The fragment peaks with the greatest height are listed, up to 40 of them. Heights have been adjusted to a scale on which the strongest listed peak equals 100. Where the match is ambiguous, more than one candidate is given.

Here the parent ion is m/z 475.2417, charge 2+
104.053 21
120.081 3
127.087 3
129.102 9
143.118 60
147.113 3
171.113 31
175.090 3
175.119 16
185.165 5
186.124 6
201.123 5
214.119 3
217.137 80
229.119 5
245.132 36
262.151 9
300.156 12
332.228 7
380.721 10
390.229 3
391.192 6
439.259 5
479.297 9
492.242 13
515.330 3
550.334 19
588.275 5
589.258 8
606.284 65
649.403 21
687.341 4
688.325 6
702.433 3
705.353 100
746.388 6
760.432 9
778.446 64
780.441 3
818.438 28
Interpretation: MLVNTTDR, probability 0.99
Modifications: none; Monoisotopic mass: 948.4699 Da; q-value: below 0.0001; From protein: Uncharacterized protein (Amuc_1656, B2UM31); Residues: 150-157; Order not fixed by the main ion series: T6-D7
Peak identities:
- imm(M), 104.053
- y1, 175.119
- int VN-CO, 186.124
- int VN, 214.119
- a2, 217.137
- b2, 245.132
- y3, 391.192
- y4, 492.242
- y5-H2O, 588.275
- y5-NH3, 589.258
- y5, 606.284
- y6-H2O, 687.341
- y6-NH3, 688.325
- y6, 705.353
- y7, 818.438
Looks chimeric with: AVEVAFGKK/2 at m/z 474.78, with y1 147.113, b2 171.113, b3 300.156, y3 332.228, y4 479.297, y5 550.334, y6 649.403, y7 778.446

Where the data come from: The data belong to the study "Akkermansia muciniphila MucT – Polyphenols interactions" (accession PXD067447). The sample under study is from Akkermansia muciniphila ATCC BAA-835. Sample conditions: strain: MucT (ATCC BAA-835); material: cells; medium: basal medium; treatment: vehicle control; time: 12 h. The protease here was trypsin. Which instrument and fragmentation? Orbitrap Exploris 480 and HCD.